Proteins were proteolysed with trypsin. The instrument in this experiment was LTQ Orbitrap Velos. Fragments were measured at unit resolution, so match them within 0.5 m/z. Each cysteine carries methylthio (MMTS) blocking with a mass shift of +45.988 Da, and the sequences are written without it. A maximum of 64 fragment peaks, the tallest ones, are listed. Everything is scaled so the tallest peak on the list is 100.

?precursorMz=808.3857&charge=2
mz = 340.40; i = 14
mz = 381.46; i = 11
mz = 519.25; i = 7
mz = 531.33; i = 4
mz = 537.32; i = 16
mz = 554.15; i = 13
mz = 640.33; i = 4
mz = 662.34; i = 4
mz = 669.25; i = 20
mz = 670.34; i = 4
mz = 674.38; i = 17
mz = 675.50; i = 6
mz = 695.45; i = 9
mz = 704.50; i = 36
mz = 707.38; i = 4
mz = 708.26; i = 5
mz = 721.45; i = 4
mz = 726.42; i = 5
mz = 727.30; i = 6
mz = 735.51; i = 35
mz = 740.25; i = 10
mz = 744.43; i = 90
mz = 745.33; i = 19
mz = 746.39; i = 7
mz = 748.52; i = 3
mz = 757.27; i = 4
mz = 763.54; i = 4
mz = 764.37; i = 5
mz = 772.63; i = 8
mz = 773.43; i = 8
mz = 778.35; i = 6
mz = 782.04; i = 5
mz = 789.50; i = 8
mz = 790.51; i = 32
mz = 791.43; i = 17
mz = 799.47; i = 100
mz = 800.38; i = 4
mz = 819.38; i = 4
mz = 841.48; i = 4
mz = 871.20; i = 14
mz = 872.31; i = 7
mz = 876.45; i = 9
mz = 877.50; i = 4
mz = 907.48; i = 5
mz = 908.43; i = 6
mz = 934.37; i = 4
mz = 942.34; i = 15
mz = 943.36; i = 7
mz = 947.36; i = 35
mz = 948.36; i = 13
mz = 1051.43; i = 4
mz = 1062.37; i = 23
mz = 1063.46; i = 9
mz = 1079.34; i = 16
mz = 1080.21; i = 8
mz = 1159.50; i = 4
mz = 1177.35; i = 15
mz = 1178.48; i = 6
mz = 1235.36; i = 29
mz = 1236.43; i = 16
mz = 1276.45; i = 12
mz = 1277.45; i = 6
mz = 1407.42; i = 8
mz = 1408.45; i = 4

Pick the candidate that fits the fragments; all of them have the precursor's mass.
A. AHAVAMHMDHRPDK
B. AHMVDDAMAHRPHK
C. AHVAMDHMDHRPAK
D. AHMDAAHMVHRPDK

Chosen: B (AHMVDDAMAHRPHK). Compare the matched b and y ions: 5 for A, 22 for B, 6 for C and 6 for D.

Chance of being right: 99%
Fragment ions: 519.25 is y4-18 | 537.32 is y4 | 554.15 is b5 | 669.25 is b6 | 670.34 is b6 iso1 | 674.38 is y5 | 675.50 is y5 iso1 | 695.45 is y12-18^2 | 704.50 is y12^2 | 727.30 is y6-18 | 735.51 is b13^2 | 740.25 is b7 | 772.63 is y13^2 | 799.47 is precursor-18^2 | 871.20 is b8 | 872.31 is b8 iso1 | 876.45 is y7 | 877.50 is y7 iso1 | 942.34 is b9 | 943.36 is b9 iso1 | 947.36 is y8 | 948.36 is y8 iso1 | 1051.43 is a10 | 1062.37 is y9 | 1063.46 is y9 iso1 | 1079.34 is b10 | 1080.21 is b10 iso1 | 1159.50 is y10-18 | 1177.35 is y10 | 1178.48 is y10 iso1 | 1235.36 is b11 | 1236.43 is b11 iso1 | 1276.45 is y11 | 1277.45 is y11 iso1